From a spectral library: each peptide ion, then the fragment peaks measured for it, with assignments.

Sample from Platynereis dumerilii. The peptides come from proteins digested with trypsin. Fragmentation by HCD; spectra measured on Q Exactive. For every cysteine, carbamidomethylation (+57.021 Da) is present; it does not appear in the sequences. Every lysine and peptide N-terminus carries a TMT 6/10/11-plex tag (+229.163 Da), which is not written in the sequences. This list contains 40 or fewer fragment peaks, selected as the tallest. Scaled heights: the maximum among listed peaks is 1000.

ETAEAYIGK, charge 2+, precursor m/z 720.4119
230.170 (1000) (intact tag)
731.378 (497) (b5)
433.298 (477) (y2)
660.341 (453) (b4)
894.442 (440) (b6)
359.213 (381) (b1)
1283.691 (381)
376.276 (302) (y1)
546.383 (261) (y3)
709.444 (224) (y4)
331.219 (222) (a1)
780.482 (214) (y5)
460.260 (195) (b2)
1282.693 (191)
1007.523 (185) (b7)
304.780 (162)
175.119 (160)
1081.614 (158) (y8)
531.298 (148) (b3)
110.072 (132)
1281.687 (129)
136.076 (119) (Imm-Y)
754.428 (111)
248.180 (109)
1210.651 (107)
909.526 (100) (y6)
632.344 (99) (a4)
173.150 (92)
711.404 (90) (prec-H2O²⁺)
980.554 (90) (y7)
866.446 (88) (a6)
409.219 (87)
676.383 (82)
683.392 (76)
471.173 (76)
703.382 (75) (a5)
188.159 (73)
386.259 (71)
432.264 (69) (a2)
112.076 (66)
Est. probability: 99%